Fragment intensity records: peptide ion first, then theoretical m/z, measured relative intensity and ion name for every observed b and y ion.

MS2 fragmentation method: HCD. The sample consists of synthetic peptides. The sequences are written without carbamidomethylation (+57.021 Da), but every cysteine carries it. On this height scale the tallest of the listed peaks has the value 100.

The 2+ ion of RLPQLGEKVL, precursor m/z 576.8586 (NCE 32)
BEGIN PEAKS
- 132.102 -> 2 <y1>
- 231.170 -> 10 <y2>
- 270.192 -> 12 <b2>
- 304.698 -> 2 <b5^2>
- 333.208 -> 2 <b6^2>
- 359.265 -> 6 <y3>
- 461.777 -> 5 <b8^2>
- 488.308 -> 2 <y4>
- 495.304 -> 17 <b4>
- 511.311 -> 89 <b9^2>
- 545.329 -> 3 <y5>
- 608.388 -> 25 <b5>
- 665.409 -> 23 <b6>
- 794.452 -> 100 <b7>
- 883.525 -> 3 <y8>
- 922.547 -> 45 <b8>
- 1021.615 -> 2 <b9>
END PEAKS

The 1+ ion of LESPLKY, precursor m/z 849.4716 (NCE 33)
BEGIN PEAKS
- 243.134 -> 21 <b2>
- 310.176 -> 100 <y2>
- 330.166 -> 27 <b3>
- 423.260 -> 11 <y3>
- 427.219 -> 21 <b4>
- 520.313 -> 84 <y4>
- 540.303 -> 21 <b5>
- 607.345 -> 59 <y5>
- 668.398 -> 7 <b6>
- 736.388 -> 6 <y6>
END PEAKS

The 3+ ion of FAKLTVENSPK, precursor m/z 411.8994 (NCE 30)
BEGIN PEAKS
- 147.113 -> 49 <y1>
- 219.113 -> 11 <b2>
- 244.166 -> 92 <y2>
- 281.173 -> 5 <b5^2>
- 331.198 -> 31 <y3>
- 347.208 -> 7 <b3>
- 395.229 -> 3 <b7^2>
- 445.241 -> 46 <y4>
- 460.292 -> 15 <b4>
- 508.293 -> 13 <y9^2>
- 543.811 -> 20 <y10^2>
- 561.340 -> 50 <b5>
- 574.283 -> 100 <y5>
- 660.408 -> 11 <b6>
- 673.352 -> 28 <y6>
- 774.399 -> 33 <y7>
- 887.483 -> 34 <y8>
END PEAKS

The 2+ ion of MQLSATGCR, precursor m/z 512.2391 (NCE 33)
BEGIN PEAKS
- 175.119 -> 14 <y1>
- 260.106 -> 64 <b2>
- 373.190 -> 9 <b3>
- 392.171 -> 9 <y3>
- 460.222 -> 2 <b4>
- 493.219 -> 14 <y4>
- 564.256 -> 19 <y5>
- 651.288 -> 77 <y6>
- 764.372 -> 100 <y7>
- 892.431 -> 11 <y8>
END PEAKS

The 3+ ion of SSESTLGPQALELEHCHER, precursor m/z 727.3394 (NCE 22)
BEGIN PEAKS
- 175.071 -> 5 <b2>
- 304.114 -> 4 <b3>
- 391.146 -> 3 <b4>
- 492.194 -> 3 <b5>
- 605.278 -> 5 <b6>
- 759.860 -> 29 <y12^2>
- 788.370 -> 100 <y13^2>
- 844.912 -> 40 <y14^2>
- 895.436 -> 22 <y15^2>
- 938.952 -> 40 <y16^2>
- 1003.473 -> 14 <y17^2>
END PEAKS

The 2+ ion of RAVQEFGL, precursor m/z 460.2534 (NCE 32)
BEGIN PEAKS
- 132.102 -> 33 <y1>
- 189.123 -> 35 <y2>
- 228.140 -> 8 <b4^2>
- 292.661 -> 2 <b5^2>
- 327.214 -> 14 <b3>
- 336.192 -> 3 <y3>
- 455.272 -> 26 <b4>
- 584.315 -> 100 <b5>
- 731.383 -> 29 <b6>
- 788.405 -> 36 <b7>
END PEAKS

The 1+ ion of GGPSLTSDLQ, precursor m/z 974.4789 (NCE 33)
BEGIN PEAKS
- 147.076 -> 61 <y1>
- 212.103 -> 25 <b3>
- 260.160 -> 51 <y2>
- 299.135 -> 54 <b4>
- 375.187 -> 17 <y3>
- 412.219 -> 97 <b5>
- 462.219 -> 20 <y4>
- 513.267 -> 85 <b6>
- 563.267 -> 86 <y5>
- 600.299 -> 27 <b7>
- 676.351 -> 24 <y6>
- 715.326 -> 100 <b8>
- 828.410 -> 81 <b9>
- 860.436 -> 80 <y8>
END PEAKS

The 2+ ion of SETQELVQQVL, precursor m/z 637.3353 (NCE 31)
BEGIN PEAKS
- 132.102 -> 54 <y1>
- 217.082 -> 52 <b2>
- 231.170 -> 56 <y2>
- 318.130 -> 15 <b3>
- 446.188 -> 16 <b4>
- 487.287 -> 12 <y4>
- 575.231 -> 64 <b5>
- 688.315 -> 100 <b6>
- 787.383 -> 64 <b7>
- 915.442 -> 39 <b8>
- 1043.500 -> 24 <b9>
END PEAKS

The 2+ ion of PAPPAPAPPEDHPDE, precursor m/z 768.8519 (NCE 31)
BEGIN PEAKS
- 169.097 -> 8 <b2>
- 266.150 -> 12 <b3>
- 360.140 -> 16 <y3>
- 363.203 -> 1 <b4>
- 434.240 -> 6 <b5>
- 468.191 -> 3 <y8^2>
- 497.199 -> 2 <y4>
- 552.236 -> 4 <y10^2>
- 612.226 -> 1 <y5>
- 636.281 -> 3 <y12^2>
- 684.807 -> 100 <y13^2>
- 935.374 -> 9 <y8>
- 1103.464 -> 9 <y10>
- 1174.501 -> 2 <y11>
- 1177.564 -> 1 <b12>
- 1271.554 -> 5 <y12>
END PEAKS

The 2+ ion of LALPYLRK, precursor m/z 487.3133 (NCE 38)
BEGIN PEAKS
- 147.113 -> 18 <y1>
- 185.128 -> 45 <b2>
- 303.214 -> 2 <y2>
- 338.711 -> 26 <y5^2>
- 416.298 -> 10 <y3>
- 579.361 -> 23 <y4>
- 676.414 -> 100 <y5>
- 789.498 -> 13 <y6>
- 860.535 -> 11 <y7>
END PEAKS